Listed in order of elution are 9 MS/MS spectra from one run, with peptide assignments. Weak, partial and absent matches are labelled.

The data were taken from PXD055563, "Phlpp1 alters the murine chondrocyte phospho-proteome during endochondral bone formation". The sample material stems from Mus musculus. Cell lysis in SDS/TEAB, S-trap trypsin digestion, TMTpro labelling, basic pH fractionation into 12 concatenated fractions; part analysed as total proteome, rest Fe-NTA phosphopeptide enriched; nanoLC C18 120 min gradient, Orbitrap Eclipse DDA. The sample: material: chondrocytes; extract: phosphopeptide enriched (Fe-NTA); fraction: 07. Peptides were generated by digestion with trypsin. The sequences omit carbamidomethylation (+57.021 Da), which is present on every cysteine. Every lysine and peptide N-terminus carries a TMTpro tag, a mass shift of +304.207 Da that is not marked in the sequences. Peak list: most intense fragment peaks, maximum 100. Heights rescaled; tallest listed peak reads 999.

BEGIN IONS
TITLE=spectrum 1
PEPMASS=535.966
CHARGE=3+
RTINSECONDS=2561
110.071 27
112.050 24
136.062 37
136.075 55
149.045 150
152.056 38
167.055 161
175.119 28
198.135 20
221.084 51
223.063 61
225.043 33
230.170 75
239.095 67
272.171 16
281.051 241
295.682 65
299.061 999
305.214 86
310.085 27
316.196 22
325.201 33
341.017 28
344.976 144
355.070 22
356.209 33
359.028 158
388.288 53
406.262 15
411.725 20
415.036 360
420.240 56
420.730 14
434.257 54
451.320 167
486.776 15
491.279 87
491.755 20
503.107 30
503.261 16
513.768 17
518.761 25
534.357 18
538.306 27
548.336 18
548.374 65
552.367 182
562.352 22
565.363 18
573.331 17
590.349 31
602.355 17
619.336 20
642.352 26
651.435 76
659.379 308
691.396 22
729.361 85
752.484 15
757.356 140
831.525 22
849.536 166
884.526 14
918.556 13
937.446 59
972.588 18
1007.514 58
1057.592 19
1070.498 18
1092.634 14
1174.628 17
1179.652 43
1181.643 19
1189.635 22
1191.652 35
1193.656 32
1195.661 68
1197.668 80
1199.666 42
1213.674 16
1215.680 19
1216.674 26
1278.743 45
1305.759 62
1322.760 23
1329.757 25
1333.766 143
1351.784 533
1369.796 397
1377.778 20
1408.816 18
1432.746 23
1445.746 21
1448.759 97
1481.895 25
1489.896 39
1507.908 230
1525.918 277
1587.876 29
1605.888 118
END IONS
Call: EVGS[Phospho]LREK (confidence 45%)
Observed mass: 1604.876 Da
Fragment assignments:
y1	451.320
y4	849.536
b4	757.356
prec	1605.888
cleaved tag	305.214
b1	434.257
b3	590.349
a3	562.352
y4-H2O	831.525
b7-H3PO4	1057.592
b6++	513.768
a1	406.262
y5-H3PO4	918.556

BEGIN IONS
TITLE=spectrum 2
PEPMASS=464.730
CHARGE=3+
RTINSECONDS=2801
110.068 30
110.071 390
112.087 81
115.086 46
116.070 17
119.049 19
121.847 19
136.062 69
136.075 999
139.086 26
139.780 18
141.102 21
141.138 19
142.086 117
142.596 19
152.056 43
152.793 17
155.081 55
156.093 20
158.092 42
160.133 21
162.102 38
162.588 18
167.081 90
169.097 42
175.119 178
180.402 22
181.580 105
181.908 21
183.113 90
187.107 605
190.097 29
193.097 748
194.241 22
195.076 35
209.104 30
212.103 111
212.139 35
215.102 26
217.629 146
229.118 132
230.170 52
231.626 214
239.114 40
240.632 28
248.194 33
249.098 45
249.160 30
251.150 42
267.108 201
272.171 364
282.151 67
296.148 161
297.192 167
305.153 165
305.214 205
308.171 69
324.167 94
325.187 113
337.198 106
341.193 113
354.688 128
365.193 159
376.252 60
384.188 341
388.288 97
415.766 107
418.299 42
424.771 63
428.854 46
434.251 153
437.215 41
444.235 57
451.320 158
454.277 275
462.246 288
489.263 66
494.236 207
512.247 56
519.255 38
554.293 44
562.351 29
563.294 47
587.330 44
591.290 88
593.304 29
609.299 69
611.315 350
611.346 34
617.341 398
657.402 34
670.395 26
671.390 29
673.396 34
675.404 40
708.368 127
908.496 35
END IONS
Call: no confident match
Observed mass: 1391.168 Da

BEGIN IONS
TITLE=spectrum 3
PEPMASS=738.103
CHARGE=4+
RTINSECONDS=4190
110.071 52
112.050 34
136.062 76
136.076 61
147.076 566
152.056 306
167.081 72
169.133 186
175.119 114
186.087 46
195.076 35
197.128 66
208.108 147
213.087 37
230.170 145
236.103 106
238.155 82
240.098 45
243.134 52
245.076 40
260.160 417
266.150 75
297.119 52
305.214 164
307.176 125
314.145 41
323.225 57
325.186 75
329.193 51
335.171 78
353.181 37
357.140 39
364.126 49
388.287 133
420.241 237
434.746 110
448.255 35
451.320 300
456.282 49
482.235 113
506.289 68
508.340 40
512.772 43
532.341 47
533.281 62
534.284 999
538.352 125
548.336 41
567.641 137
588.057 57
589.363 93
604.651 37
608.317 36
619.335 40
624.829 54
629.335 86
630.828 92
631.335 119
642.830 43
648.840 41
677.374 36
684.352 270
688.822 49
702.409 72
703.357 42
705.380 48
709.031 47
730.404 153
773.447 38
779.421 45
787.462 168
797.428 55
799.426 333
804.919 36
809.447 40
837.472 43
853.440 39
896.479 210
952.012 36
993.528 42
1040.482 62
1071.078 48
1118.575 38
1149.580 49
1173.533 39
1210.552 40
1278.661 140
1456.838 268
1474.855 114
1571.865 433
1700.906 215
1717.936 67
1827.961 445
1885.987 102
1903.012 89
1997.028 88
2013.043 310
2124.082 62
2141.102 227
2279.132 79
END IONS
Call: DNPVS[Phospho]PQKDEQGQQSS[Phospho]PVLQ (confidence 80%); alternatively DNPVS[Phospho]PQKDEQGQQS[Phospho]SPVLQ (confidence 15%)
Organism: Mus musculus
Observed mass: 2948.383 Da
Fragment assignments, assuming the first:
b2	534.284
y1	147.076
b9-H3PO4	1571.865
y2	260.160
b5-H3PO4	799.426
b8-H3PO4	1456.838
b1	420.241
b10-H3PO4	1700.906
b6-H3PO4	896.479
cleaved tag	305.214
b4	730.404
b3	631.335
b12-H3PO4	1885.987
a4	702.409
a2	506.289
y2-NH3	243.134
y4	456.282
internal PVS[Phospho]	364.126
internal QGQ	314.145
internal PQKD	773.447
internal KDE	677.374

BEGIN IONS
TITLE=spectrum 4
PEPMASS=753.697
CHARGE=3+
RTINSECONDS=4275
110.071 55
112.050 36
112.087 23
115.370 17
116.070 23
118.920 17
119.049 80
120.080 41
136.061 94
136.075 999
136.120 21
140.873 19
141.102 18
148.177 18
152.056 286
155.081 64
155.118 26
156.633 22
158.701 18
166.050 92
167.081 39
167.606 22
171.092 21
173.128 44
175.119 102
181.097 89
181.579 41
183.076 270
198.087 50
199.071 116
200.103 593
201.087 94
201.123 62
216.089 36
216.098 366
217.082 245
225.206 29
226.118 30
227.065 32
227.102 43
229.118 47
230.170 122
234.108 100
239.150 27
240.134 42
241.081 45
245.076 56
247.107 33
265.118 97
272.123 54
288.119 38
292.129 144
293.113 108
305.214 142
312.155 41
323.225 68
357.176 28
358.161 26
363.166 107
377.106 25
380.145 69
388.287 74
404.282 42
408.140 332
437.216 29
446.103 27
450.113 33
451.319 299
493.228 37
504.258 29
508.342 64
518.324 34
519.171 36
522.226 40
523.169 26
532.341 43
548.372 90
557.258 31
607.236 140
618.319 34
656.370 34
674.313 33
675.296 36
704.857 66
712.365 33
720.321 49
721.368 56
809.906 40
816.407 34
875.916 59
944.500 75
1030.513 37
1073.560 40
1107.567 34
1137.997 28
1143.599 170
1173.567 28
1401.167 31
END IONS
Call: unassigned
Observed mass: 2258.069 Da

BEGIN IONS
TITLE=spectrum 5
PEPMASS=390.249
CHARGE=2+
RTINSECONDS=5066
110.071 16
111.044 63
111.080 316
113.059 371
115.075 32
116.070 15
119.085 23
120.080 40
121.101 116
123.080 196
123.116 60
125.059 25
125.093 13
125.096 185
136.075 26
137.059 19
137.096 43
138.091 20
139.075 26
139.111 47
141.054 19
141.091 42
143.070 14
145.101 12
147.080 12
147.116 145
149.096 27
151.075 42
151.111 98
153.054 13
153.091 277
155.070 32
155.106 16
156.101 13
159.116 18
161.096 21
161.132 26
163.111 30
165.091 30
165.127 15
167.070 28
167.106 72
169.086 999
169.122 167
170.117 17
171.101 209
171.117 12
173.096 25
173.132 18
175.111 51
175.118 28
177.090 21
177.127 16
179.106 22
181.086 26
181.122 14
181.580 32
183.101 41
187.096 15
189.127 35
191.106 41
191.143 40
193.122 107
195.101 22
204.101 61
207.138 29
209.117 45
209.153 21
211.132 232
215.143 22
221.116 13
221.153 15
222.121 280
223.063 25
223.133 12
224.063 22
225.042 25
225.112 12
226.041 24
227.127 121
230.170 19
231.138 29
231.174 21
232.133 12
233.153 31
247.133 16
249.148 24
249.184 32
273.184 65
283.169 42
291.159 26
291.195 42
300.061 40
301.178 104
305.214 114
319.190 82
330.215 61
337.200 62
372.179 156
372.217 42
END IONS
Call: no confident match
Observed mass: 778.483 Da

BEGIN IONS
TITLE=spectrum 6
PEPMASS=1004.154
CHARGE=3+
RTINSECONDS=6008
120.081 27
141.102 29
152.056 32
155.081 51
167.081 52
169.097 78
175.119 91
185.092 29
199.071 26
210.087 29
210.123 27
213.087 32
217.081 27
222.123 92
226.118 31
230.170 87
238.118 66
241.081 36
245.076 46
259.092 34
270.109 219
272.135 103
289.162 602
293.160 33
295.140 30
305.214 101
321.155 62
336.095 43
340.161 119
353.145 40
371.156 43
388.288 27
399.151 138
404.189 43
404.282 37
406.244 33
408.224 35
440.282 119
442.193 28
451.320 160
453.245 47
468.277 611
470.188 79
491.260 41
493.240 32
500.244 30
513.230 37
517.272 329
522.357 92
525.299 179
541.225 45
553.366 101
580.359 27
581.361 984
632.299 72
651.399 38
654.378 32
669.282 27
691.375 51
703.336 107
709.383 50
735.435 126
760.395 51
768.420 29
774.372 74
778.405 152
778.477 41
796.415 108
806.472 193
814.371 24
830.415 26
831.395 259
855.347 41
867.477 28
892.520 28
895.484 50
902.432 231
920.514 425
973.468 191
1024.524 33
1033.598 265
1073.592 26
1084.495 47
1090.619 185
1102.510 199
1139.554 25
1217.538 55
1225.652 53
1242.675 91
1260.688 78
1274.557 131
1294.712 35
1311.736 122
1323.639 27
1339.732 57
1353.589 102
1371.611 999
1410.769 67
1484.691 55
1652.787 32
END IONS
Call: YIPGANLGTS[Phospho]PALPGDEAAGAADLDNR (confidence 85%); alternatively YIPGANLGT[Phospho]SPALPGDEAAGAADLDNR (confidence 15%)
Organism: Mus musculus
Observed mass: 3009.440 Da
Order not shown by the fragments: P3-G4, T9-S10, P11-A12
Fragment assignments, assuming the first:
y14	1371.611
b2	581.361
b1	468.277
y2	289.162
b6	920.514
y4	517.272
b7	1033.598
y8	831.395
y9	902.432
internal PGD	270.109
y11	1102.510
b5	806.472
y10	973.468
b8	1090.619
internal PGDE	399.151
y13	1274.557
b4	735.435
internal PGAN	340.161
a1	440.282
y6	703.336
y2-NH3	272.135
y14-H2O	1353.589
cleaved tag	305.214
a2	553.366
y1	175.119
internal PGDEA	470.188
b10-H3PO4	1260.688
internal PA	169.097
y7	774.372
y5	632.299
y12	1217.538
y15	1484.691
internal PG	155.081
internal PGANL	453.245
y11-H2O	1084.495
internal DE	245.076
internal PGDEAA	541.225
y3	404.189
internal S[Phospho]PA	336.095
a5	778.477
y17	1652.787
internal PGA	226.118
y4-NH3	500.244
internal PA-CO	141.102
a6	892.520
internal DE-CO	217.081
b8-NH3	1073.592
y8-NH3	814.371

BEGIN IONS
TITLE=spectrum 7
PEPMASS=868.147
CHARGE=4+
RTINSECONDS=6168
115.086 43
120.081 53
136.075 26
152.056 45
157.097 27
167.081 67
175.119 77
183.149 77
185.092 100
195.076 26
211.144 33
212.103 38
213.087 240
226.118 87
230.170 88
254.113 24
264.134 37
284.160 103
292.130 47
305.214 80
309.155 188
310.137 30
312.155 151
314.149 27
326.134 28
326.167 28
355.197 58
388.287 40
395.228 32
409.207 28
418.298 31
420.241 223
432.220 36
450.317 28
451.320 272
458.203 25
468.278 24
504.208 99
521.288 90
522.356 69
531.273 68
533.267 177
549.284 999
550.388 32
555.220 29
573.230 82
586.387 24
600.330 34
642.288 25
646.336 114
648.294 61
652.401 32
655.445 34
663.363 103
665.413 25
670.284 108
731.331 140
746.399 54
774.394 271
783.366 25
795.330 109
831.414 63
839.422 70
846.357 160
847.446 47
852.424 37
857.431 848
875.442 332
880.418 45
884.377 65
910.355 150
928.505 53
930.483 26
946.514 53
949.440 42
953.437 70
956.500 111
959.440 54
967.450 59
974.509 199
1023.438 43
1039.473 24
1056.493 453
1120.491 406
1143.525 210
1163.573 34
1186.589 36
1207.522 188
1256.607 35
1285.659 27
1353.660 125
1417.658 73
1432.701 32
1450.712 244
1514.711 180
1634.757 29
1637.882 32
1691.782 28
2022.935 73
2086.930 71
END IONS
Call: DEPQTVPDVPSFGDS[Phospho]PPLSPIDM[Oxidation]DTQER (confidence 70%); alternatively DEPQTVPDVPS[Phospho]FGDSPPLSPIDM[Oxidation]DTQER (confidence 25%)
Organism: Mus musculus
Observed mass: 3468.559 Da
Fragment assignments, assuming the first:
b2	549.284
b5-H2O	857.431
y9-CH4SO	1056.493
y9	1120.491
b5	875.442
b4	774.394
y13-CH4SO	1450.712
internal PD	213.087
b1	420.241
y10-CH4SO	1143.525
b6	974.509
y10	1207.522
y13	1514.711
y4	533.267
y7-CH4SO	846.357
internal VPD	312.155
y7	910.355
y6-CH4SO	731.331
y12-CH4SO	1353.660
b3	646.336
b6-H2O	956.500
y6	795.330
internal VPS	284.160
internal PS	185.092
internal PSFGD	504.208
a2	521.288
internal PQ	226.118
cleaved tag	305.214
internal PL-CO	183.149
y1	175.119
y12	1417.658
y19-H3PO4	2086.930
b2-H2O	531.273
internal PS-H2O	167.081
y5	648.294
y8-CH4SO	959.440
a4	746.399
Imm-F	120.081
a6	946.514
a5	847.446
internal SFG	292.130
y8	1023.438
b8	1186.589
y3	432.220
y11-CH4SO	1256.607
internal PL	211.144
internal PPLS	395.228
internal PDVP	409.207
b9	1285.659
internal PS-CO	157.097

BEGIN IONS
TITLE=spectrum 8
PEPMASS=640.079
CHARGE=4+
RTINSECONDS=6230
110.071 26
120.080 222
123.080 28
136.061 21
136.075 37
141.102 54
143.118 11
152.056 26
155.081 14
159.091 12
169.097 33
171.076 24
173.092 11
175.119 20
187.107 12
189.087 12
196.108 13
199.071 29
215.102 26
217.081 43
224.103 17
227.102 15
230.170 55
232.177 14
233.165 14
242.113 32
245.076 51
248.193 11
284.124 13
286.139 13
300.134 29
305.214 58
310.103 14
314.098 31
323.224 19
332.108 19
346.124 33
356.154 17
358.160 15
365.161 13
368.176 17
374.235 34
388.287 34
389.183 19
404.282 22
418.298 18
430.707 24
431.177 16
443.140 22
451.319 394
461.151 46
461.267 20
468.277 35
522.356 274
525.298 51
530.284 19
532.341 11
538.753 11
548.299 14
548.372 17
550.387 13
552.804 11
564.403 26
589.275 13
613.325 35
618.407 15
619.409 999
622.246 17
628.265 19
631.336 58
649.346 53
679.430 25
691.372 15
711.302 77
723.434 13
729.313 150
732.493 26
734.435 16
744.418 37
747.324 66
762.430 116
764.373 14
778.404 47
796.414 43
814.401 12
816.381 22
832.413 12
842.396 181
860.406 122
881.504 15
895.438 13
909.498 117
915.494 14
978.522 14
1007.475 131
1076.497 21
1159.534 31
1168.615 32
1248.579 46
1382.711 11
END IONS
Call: S[Phospho]SSTLFSTAVDTDEIPAK (confidence 45%); alternatively SS[Phospho]STLFSTAVDTDEIPAK (confidence 45%); alternatively SSS[Phospho]TLFSTAVDTDEIPAK (confidence 10%)
Organism: Mus musculus
Observed mass: 2556.287 Da
Fragment assignments, assuming the first:
y3	619.409
y1	451.319
y2	522.356
Imm-F	120.080
b5-H2O	842.396
b4-H2O	729.313
b6	1007.475
b5	860.406
b6-H3PO4	909.498
b5-H3PO4	762.430
b4	747.324
cleaved tag	305.214
internal PA-CO	141.102
b4-H3PO4	649.346
internal DE	245.076
b9-H2O	1248.579
internal DTDE	461.151
internal DT	217.081
internal TDE	346.124
internal PA	169.097
b9-H3PO4	1168.615
internal DTD-H2O	314.098
internal DT-H2O	199.071
internal VD	215.102
y4	732.493
internal ST-H2O	171.076
b7-H2O	1076.497
b2-H3PO4	461.267
b3-H2O	628.265
internal DTD	332.108
internal VDTD	431.177
internal DEI	358.160
b3-H3PO4	548.299
internal TA-H2O	155.081
internal AVD	286.139
internal ST	189.087
a5	832.413
internal VD-CO	187.107
internal TA	173.092
b11-H3PO4	1382.711

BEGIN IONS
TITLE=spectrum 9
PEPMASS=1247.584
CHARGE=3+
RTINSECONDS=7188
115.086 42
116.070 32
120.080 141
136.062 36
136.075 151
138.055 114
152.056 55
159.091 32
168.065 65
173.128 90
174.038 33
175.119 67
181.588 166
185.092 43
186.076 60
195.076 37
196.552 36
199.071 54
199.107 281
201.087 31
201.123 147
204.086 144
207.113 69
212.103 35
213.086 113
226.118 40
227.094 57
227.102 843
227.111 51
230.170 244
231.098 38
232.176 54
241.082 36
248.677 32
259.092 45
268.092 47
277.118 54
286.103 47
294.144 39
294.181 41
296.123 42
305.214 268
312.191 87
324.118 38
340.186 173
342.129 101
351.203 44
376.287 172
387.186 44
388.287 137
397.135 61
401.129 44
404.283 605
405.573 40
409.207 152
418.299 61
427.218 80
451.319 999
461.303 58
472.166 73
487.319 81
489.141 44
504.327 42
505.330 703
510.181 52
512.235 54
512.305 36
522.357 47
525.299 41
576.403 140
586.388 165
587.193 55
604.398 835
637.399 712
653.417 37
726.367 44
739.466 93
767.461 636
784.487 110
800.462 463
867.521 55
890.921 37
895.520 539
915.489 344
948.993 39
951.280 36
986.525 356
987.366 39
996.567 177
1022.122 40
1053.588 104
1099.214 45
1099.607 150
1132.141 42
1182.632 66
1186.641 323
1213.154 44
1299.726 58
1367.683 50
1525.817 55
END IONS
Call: VTVYQTGES[Phospho]DTDSFEGDPEISLADYWK (confidence 50%); alternatively VTVYQTGESDTDS[Phospho]FEGDPEISLADYWK (confidence 30%); alternatively VTVYQTGESDT[Phospho]DSFEGDPEISLADYWK (confidence 20%)
Organism: Mus musculus
Observed mass: 3739.730 Da
Fragment assignments, assuming the first:
y1	451.319
internal PE	227.102
b3	604.398
y2	637.399
b2	505.330
b4	767.461
b1	404.283
b5	895.520
y3	800.462
y5	986.525
y4	915.489
y7	1186.641
internal PE-CO	199.107
cleaved tag	305.214
b6	996.567
internal PEI	340.186
a1	376.287
b3-H2O	586.388
Imm-Y	136.075
y6	1099.607
internal TV	201.123
Imm-F	120.080
a3	576.403
internal DP	213.086
b7	1053.588
internal DPE	342.129
a4	739.466
internal TV-CO	173.128
b2-H2O	487.319
internal PEIS	427.218
b8	1182.632
y8	1299.726
a5	867.521
y10	1525.817
internal FE	277.118
internal SLAD	387.186
internal DP-CO	185.092
internal DPE-H2O	324.118
Imm-W	159.091